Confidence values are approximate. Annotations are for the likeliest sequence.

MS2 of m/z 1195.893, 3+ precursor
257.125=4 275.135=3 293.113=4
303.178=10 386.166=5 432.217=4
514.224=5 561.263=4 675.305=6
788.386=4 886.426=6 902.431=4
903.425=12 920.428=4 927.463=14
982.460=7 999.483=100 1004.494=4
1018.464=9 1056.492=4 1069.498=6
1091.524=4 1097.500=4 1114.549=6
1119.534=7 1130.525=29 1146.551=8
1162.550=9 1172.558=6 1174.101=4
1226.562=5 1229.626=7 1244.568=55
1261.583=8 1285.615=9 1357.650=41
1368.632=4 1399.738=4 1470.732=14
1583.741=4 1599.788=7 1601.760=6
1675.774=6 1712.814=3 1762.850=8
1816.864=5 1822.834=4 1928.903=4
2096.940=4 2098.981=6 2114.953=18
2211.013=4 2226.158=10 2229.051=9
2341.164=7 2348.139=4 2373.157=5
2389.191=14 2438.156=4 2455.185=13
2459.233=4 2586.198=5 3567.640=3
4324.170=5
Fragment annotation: y2 at 303.18, y3 at 432.22, y4 at 561.26, y5 at 675.31, y6 at 788.39, y7 at 902.43, y8 at 999.48, y9 at 1130.53, y10 at 1244.57, y11 at 1357.65, y12 at 1470.73, y13 at 1599.79, y14 at 1762.85, y19++ at 1162.55, b4 at 386.17, b5 at 514.22, b8 at 903.43, b9 at 1018.46, b10 at 1146.55, b11 at 1261.58, b15 at 1675.77, b16 at 1822.83, b18 at 2114.95, b22 at 2586.20, y8-NH3 at 982.46, y10-H2O at 1226.56, b18-H2O at 2096.94, b19-NH3 at 2211.01, int QQ at 257.13, int YE at 293.11
Proposed peptide: ADAQQNKFN[+0.9840]KDQQSAFYEILNMPNLNEEQR picked at isotope +1 (fairly confident, 90%)
Modified residues: deamidation on N9
Formula: C153H234N44O54S
Calculated mass: 3583.6638 Da
Matched intensity: 67%
Bond coverage: 20 of 29
Protein's organism: Staphylococcus aureus
Observed mass: 3584.657 Da (M+1 peak)

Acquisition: Material from Saccharomyces cerevisiae was analysed. Experimental condition: material: cell lysate; extract: GFP-Trap immunoprecipitate. The peptides result from digestion with trypsin. Measured on Q Exactive HF. Fragment m/z values are singly charged equivalents where a charge could be assigned, and as recorded otherwise.